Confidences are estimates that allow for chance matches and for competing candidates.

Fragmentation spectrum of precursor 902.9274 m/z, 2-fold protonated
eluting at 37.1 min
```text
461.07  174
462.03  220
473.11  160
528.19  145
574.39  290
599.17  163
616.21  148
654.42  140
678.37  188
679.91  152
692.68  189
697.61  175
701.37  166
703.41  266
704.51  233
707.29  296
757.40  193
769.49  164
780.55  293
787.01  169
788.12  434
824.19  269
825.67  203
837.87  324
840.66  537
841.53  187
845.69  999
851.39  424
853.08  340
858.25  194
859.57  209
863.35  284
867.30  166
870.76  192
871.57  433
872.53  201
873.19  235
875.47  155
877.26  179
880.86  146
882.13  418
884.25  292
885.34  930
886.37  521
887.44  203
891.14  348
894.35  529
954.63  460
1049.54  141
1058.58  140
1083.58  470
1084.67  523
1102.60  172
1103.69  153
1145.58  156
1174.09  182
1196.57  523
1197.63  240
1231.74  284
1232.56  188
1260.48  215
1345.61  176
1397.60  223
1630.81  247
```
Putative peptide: DNYSELENHEIASKR
P(correct): 99%
PTMs: none; Elemental formula: C75H117N23O29; Calculated monoisotopic mass: 1803.8388 Da; Error: +0.8 ppm; Explained intensity: 32%
Interpreted peaks: 574.39 y5 | 703.41 y6 | 840.66 y7 | 841.53 y7 13C | 845.69 y14 2+ | 851.39 b7 | 894.35 precursor-H2O 2+ | 954.63 y8 | 1083.58 y9 | 1102.60 b9 | 1103.69 b9 13C | 1196.57 y10 | 1197.63 y10 13C | 1397.60 b12-H2O | 1630.81 b14

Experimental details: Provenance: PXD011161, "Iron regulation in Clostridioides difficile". Taxon: Clostridioides difficile 050-P50-2011. The study examines how Clostridioides difficile adapts to iron limitation and what role the ferric uptake regulator Fur plays, using transcriptomics, proteomics and metabolomics. Wild type and a fur mutant were grown in minimal medium with low (0.2 µM) or high (15 µM) iron and harvested in exponential phase. Peptides were produced with trypsin as the protease. Run on LTQ Orbitrap Elite, fragmented with CID. MS2 resolution: low (0.5 m/z tolerance).